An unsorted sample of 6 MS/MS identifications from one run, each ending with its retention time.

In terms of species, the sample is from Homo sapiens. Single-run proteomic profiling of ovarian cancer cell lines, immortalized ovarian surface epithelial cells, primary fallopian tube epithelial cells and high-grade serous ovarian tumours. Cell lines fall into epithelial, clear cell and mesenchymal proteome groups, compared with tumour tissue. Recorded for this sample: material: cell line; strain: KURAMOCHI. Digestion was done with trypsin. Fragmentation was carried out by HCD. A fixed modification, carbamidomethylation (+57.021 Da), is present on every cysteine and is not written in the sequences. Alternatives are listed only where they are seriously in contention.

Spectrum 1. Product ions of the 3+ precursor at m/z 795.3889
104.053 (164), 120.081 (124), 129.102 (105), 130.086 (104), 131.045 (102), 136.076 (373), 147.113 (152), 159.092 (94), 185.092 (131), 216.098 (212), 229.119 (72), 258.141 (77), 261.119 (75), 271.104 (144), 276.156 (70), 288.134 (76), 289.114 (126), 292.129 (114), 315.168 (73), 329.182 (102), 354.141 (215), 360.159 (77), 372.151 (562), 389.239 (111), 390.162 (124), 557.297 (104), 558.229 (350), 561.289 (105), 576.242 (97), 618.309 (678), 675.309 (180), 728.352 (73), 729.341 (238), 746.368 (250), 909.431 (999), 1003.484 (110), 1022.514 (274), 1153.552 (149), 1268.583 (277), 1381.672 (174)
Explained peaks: 909.431 = y8; 618.309 = y6; 372.151 = b4-18; 136.076 = imm Y; 558.229 = b5-18; 1268.583 = y11; 1022.514 = y9; 746.368 = y7; 729.341 = y7-17; 216.098 = int. SQ; 675.309 = b6; 1381.672 = y12; 104.053 = imm M; 147.113 = y1; 1153.552 = y10; 271.104 = b3-18; 289.114 = b3; 390.162 = b4; 292.129 = int. YQ; 389.239 = y3; 1003.484 = b9; 561.289 = y5; 129.102 = y1-18; 130.086 = y1-17; 329.182 = int. SQI; 131.045 = b1; 576.242 = b5; 159.092 = imm W; 360.159 = int. LDM; 288.134 = int. TW; 261.119 = a3; 728.352 = y7-18; 315.168 = int. VSQ; 229.119 = int. LD; 276.156 = y2
Sequence: [Carbamyl]-SGTTWVSQILDMIYQGGDLEK (0.99)
RT: 258.9 min

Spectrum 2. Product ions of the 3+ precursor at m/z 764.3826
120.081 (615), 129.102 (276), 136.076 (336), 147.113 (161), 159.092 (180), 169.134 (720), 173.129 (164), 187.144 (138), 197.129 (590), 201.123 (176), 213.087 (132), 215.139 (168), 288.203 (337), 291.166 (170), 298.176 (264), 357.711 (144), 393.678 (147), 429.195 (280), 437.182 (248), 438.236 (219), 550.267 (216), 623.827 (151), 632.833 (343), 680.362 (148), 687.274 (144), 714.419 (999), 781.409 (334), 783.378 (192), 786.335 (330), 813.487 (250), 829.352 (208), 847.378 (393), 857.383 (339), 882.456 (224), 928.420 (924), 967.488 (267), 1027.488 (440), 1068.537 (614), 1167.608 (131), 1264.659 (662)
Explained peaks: 928.420 = b10; 169.134 = a2; 1264.659 = y11; 120.081 = imm F; 1068.537 = y9; 197.129 = b2; 1027.488 = b11; 632.833 = y11(2+); 857.383 = b9; 781.409 = y7; 129.102 = y1-18; 967.488 = y8; 298.176 = int. PVT; 438.236 = y4; 159.092 = imm W; 201.123 = int. VT; 291.166 = y3; 173.129 = int. VT-28; 147.113 = y1; 623.827 = y11-18(2+); 680.362 = y6; 1167.608 = y10
Sequence: VPMGSGQEAAVPVTWTEIFSGK (0.90)
RT: 238.9 min

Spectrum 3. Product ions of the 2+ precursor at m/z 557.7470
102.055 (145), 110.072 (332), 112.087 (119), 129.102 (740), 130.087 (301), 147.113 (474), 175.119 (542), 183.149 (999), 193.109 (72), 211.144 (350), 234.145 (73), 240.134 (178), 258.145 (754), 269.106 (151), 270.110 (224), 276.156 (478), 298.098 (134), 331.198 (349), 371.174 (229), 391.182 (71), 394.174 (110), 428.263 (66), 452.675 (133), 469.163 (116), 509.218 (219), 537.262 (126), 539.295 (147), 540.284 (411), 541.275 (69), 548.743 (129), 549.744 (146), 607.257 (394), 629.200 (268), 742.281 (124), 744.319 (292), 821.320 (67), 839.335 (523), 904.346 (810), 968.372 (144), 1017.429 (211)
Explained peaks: 183.149 = a2; 904.346 = y7; 258.145 = y2-18; 129.102 = y1-18; 839.335 = b7; 276.156 = y2; 147.113 = y1; 607.257 = y5; 211.144 = b2; 110.072 = imm H; 130.087 = y1-17; 744.319 = y6; 371.174 = b3; 509.218 = y8(2+); 1017.429 = y8; 102.055 = imm E; 968.372 = b8; 298.098 = int. CH; 452.675 = y7(2+); 548.743 = parent-18(2+); 391.182 = y3; 821.320 = b7-18
Sequence: PLCHSEDEK (0.99)
RT: 20.6 min

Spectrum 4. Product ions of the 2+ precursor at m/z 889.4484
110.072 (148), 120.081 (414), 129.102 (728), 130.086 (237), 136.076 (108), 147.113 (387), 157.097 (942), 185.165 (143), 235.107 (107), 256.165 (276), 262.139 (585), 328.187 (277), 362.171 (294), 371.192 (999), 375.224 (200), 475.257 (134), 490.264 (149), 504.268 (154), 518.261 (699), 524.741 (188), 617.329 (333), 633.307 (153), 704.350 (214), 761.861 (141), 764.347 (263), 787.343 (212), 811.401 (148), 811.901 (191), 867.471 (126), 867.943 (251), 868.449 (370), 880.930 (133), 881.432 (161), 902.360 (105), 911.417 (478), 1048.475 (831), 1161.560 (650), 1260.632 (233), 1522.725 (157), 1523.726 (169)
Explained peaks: 371.192 = b3; 157.097 = b1; 1048.475 = y8; 129.102 = a1; 518.261 = b4; 1161.560 = y9; 262.139 = y2; 911.417 = y7; 120.081 = imm F; 147.113 = y1; 617.329 = b5; 362.171 = int. VDF; 256.165 = b2; 764.347 = y6; 130.086 = y1-17; 1260.632 = y10; 704.350 = y11(2+); 375.224 = y3; 811.901 = y13(2+)+i; 524.741 = y8(2+); 1523.726 = y12+i; 881.432 = parent-17(2+)+i; 1522.725 = y12; 504.268 = y4; 633.307 = y5; 490.264 = a4; 110.072 = imm H; 811.401 = y13(2+); 761.861 = y12(2+); 475.257 = int. DFVI; 880.930 = parent-17(2+); 867.471 = b7
Sequence: [Carbamyl]-LVDFVIHFMEEIDK (0.99)
RT: 260.8 min

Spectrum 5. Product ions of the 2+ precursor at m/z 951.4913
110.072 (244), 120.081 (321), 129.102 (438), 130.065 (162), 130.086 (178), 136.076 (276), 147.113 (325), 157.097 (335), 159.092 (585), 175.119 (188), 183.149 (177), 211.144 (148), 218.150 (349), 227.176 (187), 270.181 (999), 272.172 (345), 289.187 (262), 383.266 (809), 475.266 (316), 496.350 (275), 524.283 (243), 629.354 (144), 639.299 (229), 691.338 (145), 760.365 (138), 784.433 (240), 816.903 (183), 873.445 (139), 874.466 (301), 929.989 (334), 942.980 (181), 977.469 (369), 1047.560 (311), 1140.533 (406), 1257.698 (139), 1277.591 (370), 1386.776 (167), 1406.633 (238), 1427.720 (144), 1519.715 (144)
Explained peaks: 270.181 = b2; 383.266 = b3; 159.092 = imm W; 129.102 = a1; 1140.533 = y10; 1277.591 = y11; 977.469 = y9; 218.150 = y2; 157.097 = b1; 147.113 = y1; 475.266 = y4; 136.076 = imm Y; 496.350 = b4; 289.187 = y3; 110.072 = imm H; 1406.633 = y12; 639.299 = y11(2+); 227.176 = int. II; 816.903 = y14(2+); 942.980 = parent-17(2+); 130.086 = y1-17; 691.338 = y6; 1427.720 = b12; 1519.715 = y13; 873.445 = y15(2+); 760.365 = y13(2+)
Sequence: [Carbamyl]-LIILEHYSQASEWAAK (0.99)
RT: 241.9 min

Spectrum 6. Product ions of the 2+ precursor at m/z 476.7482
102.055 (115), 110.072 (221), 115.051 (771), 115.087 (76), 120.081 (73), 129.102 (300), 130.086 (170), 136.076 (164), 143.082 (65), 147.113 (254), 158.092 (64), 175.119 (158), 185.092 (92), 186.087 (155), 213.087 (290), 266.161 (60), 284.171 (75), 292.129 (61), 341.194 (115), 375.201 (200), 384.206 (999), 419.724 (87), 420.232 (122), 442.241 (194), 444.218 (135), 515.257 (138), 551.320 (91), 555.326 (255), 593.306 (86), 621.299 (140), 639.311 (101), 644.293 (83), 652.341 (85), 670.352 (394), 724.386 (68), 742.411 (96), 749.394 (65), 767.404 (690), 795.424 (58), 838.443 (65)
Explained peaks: 384.206 = y7(2+); 115.051 = b1; 767.404 = y7; 670.352 = y6; 129.102 = y1-18; 213.087 = int. PD; 555.326 = y5; 147.113 = y1; 110.072 = imm H; 375.201 = y7-18(2+); 442.241 = y4; 130.086 = y1-17; 186.087 = b2; 621.299 = int. PDITGH; 341.194 = y3; 185.092 = int. PD-28; 419.724 = y8(2+); 652.341 = y6-18; 284.171 = y2; 749.394 = y7-18; 838.443 = y8; 158.092 = a2; 266.161 = y2-18
Sequence: [Carbamyl]-AAPDITGHK (0.99)
RT: 55.3 min